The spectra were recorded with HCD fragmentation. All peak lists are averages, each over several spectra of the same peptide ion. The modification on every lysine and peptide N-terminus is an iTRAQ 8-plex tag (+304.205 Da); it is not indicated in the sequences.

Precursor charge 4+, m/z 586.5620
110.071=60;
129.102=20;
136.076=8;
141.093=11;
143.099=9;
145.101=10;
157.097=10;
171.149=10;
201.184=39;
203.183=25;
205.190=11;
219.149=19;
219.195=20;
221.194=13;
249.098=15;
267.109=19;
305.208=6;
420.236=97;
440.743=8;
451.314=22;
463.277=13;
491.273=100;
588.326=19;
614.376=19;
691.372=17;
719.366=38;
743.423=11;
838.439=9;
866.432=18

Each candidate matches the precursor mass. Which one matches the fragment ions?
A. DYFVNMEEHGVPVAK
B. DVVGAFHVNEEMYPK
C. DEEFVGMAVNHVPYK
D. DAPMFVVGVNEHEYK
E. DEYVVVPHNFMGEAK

Answer: D, DAPMFVVGVNEHEYK.

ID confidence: near certain
Peak labels:
110.071,H immonium
129.102,internal VG-CO
136.076,Y immonium
157.097,internal VG
249.098,internal EH-H2O
267.109,internal EH
305.208,tag ion
420.236,b_1
440.743,y_4++
451.314,y_1
463.277,a_2
491.273,b_2
588.326,b_3
614.376,y_2
691.372,a_4
719.366,b_4
743.423,y_3
838.439,a_5
866.432,b_5